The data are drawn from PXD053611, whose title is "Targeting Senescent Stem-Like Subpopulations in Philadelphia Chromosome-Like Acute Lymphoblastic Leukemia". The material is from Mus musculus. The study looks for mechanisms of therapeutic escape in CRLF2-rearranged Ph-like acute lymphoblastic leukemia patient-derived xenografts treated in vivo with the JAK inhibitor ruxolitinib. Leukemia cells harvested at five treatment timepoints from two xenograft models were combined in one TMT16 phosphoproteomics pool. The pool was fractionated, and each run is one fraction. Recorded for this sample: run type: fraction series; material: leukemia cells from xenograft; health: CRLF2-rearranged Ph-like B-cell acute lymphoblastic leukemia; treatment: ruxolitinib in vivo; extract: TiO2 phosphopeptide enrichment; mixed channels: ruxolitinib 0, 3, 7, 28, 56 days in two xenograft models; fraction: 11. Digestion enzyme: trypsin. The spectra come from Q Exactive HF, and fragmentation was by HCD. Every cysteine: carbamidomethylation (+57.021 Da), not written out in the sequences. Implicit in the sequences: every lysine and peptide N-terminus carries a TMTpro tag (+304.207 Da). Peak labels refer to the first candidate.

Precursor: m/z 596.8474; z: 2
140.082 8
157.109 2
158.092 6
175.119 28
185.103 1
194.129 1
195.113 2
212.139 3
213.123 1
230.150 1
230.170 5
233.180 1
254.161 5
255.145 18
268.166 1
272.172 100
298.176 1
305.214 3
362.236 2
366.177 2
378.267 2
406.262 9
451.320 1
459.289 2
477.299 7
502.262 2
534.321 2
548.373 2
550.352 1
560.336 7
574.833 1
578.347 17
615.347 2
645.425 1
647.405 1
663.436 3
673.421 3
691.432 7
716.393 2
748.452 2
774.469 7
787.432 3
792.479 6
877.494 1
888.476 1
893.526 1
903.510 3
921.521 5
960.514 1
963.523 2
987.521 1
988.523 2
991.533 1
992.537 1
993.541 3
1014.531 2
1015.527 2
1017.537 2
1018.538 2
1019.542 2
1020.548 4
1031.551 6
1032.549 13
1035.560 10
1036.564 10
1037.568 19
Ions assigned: 175.119 [y1], 272.172 [y2], 502.262 [y4], 615.347 [y5], 716.393 [y6], 787.432 [y7], 406.262 [b1], 477.299 [b2], 578.347 [b3], 691.432 [b4], 792.479 [b5], 921.521 [b6], 157.109 [y1-H2O], 158.092 [y1-NH3], 254.161 [y2-H2O], 255.145 [y2-NH3], 459.289 [b2-H2O], 560.336 [b3-H2O], 673.421 [b4-H2O], 774.469 [b5-H2O], 903.510 [b6-H2O], 378.267 [a1], 550.352 [a3], 663.436 [a4], 893.526 [a6], 305.214 [tag ion]
Assignment: TATITEPR - 0.99
Elemental formula: C45[13C]7H90N12[15N]2O17; Monoisotopic mass: 1191.6784 Da; Mass error: +1.6 ppm; Cleavages seen: 7 of 7; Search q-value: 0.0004; Organism: Mus musculus; Observed mass: 1191.680 Da; Order not fixed by the main ion series: none